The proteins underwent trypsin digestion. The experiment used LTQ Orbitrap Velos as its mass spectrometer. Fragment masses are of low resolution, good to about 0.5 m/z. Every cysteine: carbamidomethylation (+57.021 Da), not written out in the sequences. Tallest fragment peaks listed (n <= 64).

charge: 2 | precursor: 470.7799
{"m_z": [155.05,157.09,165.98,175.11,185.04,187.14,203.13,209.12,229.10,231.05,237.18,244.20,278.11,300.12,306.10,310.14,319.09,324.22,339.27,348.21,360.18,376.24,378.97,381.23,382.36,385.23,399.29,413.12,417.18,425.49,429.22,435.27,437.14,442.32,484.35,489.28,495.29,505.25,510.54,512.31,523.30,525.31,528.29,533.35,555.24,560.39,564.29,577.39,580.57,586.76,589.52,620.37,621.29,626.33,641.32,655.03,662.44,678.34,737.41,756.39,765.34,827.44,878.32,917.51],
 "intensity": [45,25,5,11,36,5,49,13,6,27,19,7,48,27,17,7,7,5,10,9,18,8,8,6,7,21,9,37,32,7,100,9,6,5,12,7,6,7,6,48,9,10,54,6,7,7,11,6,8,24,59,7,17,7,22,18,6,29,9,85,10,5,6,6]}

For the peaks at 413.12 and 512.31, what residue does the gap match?
The residue mass of valine (V) is 99.07, which matches the gap of 99.19.

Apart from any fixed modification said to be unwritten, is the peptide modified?
None to report.

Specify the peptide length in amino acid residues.
Length: 9 residues.

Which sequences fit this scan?
- LADLVPNAK - 99%

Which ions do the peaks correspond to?
y4 429.22, y5 528.29, y6 641.32, y7 756.39, y8 827.44, b2 185.04, b3 300.12, b4 413.12, b5 512.31, b5-17 495.29, a2 157.09, a4 385.23

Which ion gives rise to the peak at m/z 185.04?
m/z 185.04 is assigned as b2, that is, the first 2 residues (LA), charge 1+.

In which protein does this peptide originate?
Alpha/beta hydrolase family protein (CGC20_13295, A0A3S7X1K2), residues 305 to 313; number of other genes with the same peptide: 1.

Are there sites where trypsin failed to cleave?
There are none.

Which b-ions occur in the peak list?
b2, b3, b4 and b5.